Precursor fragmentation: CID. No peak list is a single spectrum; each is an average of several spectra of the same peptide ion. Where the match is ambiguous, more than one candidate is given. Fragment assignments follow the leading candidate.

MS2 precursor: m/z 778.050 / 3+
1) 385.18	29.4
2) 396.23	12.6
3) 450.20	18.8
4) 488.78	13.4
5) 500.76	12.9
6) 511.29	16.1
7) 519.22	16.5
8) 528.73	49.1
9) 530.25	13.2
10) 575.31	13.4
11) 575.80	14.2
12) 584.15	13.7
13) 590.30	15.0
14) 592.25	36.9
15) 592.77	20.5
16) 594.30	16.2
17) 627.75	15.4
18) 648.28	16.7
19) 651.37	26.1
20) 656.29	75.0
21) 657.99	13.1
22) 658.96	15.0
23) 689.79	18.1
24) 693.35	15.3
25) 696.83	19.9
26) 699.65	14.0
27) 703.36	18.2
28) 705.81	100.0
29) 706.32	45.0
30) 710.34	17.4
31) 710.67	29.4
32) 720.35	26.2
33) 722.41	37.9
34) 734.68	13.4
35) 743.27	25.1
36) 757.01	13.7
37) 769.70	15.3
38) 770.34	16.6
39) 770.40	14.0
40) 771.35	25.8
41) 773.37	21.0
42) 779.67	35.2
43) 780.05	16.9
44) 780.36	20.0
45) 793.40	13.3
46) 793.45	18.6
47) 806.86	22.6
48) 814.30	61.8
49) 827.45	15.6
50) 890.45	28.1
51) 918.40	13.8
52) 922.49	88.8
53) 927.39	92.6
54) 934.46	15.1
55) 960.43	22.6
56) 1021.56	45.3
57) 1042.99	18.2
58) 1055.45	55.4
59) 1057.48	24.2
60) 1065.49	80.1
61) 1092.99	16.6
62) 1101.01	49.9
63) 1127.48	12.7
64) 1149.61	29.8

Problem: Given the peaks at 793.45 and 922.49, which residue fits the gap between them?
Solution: Gap of 129.04 observed, consistent with residue mass 129.04 for glutamate (E).

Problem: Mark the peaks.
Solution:
* 385.18 = int QQQ
* 511.29 = y10^2+
* 519.22 = b10-H2O^2+
* 575.31 = y11^2+
* 575.80 = y11^2+ isotope
* 592.25 = b11^2+
* 651.37 = y6
* 656.29 = b12^2+
* 703.36 = y13^2+
* 705.81 = b13^2+
* 706.32 = b13^2+ isotope
* 722.41 = y7
* 743.27 = b7
* 770.34 = b14^2+
* 793.45 = y8
* 814.30 = b8
* 922.49 = y9
* 927.39 = b9
* 960.43 = b18^2+
* 1021.56 = y10
* 1055.45 = b10
* 1065.49 = b20^2+
* 1101.01 = b21^2+
* 1149.61 = y11

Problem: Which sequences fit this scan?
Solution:
* GMSEHSNAIQQQVEAAHTPLAL [very strong, 99%]

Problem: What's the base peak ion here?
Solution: The signal at m/z 705.81 is annotated b13^2+: the first 13 residues (GMSEHSNAIQQQV), charge 2+.

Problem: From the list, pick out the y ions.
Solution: y6, y7, y8, y9, y10, y11 and y13.

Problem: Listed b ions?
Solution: b7, b8, b9, b10, b11, b12, b13, b14, b18, b20 and b21.

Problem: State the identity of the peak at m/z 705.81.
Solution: m/z 705.81: b13^2+, the first 13 residues (GMSEHSNAIQQQV), charge 2+.